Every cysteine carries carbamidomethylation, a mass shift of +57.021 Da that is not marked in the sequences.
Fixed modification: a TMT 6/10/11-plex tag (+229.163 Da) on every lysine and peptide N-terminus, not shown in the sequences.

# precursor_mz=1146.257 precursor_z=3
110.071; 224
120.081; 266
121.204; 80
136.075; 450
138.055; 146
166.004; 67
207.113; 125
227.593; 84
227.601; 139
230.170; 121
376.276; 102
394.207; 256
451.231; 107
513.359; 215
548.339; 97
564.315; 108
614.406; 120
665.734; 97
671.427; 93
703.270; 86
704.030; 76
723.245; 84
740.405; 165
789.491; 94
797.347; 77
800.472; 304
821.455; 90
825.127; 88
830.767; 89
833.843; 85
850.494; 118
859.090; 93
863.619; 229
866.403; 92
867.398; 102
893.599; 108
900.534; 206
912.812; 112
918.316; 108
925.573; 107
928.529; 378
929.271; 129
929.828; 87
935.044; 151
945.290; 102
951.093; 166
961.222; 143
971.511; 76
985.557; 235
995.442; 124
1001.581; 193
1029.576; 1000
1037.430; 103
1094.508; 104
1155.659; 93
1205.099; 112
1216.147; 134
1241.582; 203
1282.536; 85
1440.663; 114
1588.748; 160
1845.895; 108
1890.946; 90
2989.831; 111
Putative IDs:
1) GLLTGEQTPPAQGLGSLFQAFVEREEQAYA (90%)
Mods: only the fixed ones
Elemental formula: C151[13C]4H239N38[15N]O49
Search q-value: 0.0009
Source protein: Secernin-2 (Scrn2, Q8VCA8)
Residues: 396-425
Organism: Mus musculus
Measured neutral mass: 3435.749 Da
Order not shown by the fragments: G1-L3, P9-F18, Q19-A20, R24-A30
Fragment matches: 866.403: y7 | 995.442: y8 | 1094.508: y9 | 1241.582: y10 | 1440.663: y12 | 513.359: b3 | 614.406: b4 | 671.427: b5 | 800.472: b6 | 928.529: b7 | 1029.576: b8 | 900.534: a7 | 1001.581: a8 | 394.207: internal-PPAQ | 451.231: internal-PPAQG | 564.315: internal-PPAQGL | 120.081: Imm-F | 136.075: Imm-Y | 230.170: tag ion

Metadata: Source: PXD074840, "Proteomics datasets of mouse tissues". The sample was sourced from Mus musculus. Recorded for this sample: strain: C57BL/6N; sex: male and female mixed in TMT set. Proteolysis: trypsin. Acquisition details: instrument Orbitrap Exploris 240, fragmentation HCD.